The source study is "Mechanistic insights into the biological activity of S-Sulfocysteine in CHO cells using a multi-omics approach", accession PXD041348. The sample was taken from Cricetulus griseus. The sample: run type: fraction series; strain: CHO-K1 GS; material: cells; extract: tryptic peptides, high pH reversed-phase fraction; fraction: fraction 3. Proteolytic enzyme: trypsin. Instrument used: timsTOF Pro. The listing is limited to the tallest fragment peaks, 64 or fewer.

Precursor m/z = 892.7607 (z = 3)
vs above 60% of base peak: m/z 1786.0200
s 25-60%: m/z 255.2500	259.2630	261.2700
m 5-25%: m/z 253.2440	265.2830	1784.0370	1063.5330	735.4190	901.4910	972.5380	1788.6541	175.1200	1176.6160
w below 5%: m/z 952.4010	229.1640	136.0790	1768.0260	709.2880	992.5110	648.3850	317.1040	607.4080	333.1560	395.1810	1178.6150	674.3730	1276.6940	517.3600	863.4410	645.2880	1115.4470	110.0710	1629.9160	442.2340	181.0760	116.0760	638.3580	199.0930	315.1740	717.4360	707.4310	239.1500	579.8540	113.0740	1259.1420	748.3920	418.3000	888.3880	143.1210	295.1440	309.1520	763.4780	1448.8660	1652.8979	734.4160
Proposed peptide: (tmtpro)-LTESPC(cam)ALVASQYGWSGNM(ox)ER
Match confidence: very likely, 90%
Next best: n/a
Formula: C108[13C]7H179N29[15N]2O38S2 | Monoisotopic mass: 2675.2644 Da | Bonds covered: 10 of 20 | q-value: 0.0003 | Taxon: Cricetulus griseus
Fragment matches: 175.1200: y1+, 418.3000: b1+, 645.2880: y6-CH4SO+, 648.3850: b3+, 709.2880: y6+, 735.4190: b4+, 888.3880: y8-CH4SO+, 952.4010: y8+, 992.5110: b6+, 1063.5330: b7+, 1115.4470: y9+, 1176.6160: b8+